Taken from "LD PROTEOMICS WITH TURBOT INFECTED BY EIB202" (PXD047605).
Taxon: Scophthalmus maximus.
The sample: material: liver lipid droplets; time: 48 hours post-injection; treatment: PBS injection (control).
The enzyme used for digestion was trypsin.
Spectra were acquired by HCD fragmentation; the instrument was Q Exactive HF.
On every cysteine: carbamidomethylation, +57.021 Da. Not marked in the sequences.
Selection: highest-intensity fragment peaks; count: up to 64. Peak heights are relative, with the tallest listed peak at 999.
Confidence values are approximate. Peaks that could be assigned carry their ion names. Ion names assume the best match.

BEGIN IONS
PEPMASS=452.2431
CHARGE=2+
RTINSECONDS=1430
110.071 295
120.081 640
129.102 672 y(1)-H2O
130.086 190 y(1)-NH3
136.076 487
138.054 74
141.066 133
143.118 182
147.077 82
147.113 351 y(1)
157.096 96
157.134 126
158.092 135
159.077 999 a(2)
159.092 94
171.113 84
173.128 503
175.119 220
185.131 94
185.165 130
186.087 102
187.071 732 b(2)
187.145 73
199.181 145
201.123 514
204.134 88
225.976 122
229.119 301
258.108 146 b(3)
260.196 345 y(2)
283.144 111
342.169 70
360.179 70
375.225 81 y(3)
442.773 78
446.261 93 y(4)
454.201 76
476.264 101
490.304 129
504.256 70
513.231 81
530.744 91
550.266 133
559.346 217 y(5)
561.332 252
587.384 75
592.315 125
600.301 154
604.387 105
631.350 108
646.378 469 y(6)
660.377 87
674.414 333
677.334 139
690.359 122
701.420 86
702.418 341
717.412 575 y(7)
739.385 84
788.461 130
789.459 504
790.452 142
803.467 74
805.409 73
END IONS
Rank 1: GEASLADLK - firm, 99%
Modified residues: none
Precursor mass error: +0.8 ppm
Matched intensity: 36%
Bonds covered: 7 of 8
Neutral mass: 902.472 Da